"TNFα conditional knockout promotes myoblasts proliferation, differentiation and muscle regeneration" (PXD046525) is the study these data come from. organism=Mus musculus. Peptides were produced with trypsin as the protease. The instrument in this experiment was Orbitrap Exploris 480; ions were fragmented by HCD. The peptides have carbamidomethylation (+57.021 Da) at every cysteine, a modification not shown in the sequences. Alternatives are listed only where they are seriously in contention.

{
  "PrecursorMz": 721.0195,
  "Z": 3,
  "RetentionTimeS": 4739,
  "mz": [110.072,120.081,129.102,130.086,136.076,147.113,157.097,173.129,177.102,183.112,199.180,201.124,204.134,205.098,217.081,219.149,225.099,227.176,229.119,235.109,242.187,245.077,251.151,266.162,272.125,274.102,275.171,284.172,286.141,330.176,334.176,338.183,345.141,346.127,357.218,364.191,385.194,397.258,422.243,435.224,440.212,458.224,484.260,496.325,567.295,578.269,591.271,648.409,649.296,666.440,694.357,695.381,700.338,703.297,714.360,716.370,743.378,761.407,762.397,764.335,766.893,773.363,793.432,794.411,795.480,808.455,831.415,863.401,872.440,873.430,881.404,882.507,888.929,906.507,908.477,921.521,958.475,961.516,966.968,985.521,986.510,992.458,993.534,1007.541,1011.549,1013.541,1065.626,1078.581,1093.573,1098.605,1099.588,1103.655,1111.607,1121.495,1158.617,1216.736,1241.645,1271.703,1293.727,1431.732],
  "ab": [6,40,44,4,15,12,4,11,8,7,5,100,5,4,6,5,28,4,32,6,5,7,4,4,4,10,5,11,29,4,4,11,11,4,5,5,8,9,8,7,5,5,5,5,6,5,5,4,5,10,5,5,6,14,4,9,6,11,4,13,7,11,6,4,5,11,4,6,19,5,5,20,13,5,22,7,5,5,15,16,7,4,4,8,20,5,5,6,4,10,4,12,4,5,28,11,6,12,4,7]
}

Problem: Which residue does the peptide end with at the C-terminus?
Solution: Lysine (K).

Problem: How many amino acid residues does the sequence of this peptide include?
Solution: 19 residues long.

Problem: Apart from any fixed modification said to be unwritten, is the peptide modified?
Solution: No, none.

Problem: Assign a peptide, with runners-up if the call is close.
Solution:
1. DLGVDETCLFESEGLVLHK: 0.99

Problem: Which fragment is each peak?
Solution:
imm. H: 110.072
imm. F: 120.081
y1-H2O: 129.102
y1-NH3: 130.086
y1: 147.113
int. GV: 157.097
a2: 201.124
int. ES: 217.081
b2: 229.119
int. DE: 245.077
int. LH: 251.151
y2-H2O: 266.162
int. GVD: 272.125
int. SEG: 274.102
y2: 284.172
b3: 286.141
int. DET: 346.127
y3: 397.258
y4: 496.325
y12^2: 716.370
y13^2: 766.893
y7: 795.480
y14^2: 831.415
y8: 882.507
y15^2: 888.929
y17^2: 966.968
y9-H2O: 993.534
y9: 1011.549
y10: 1158.617
y11: 1271.703
y12: 1431.732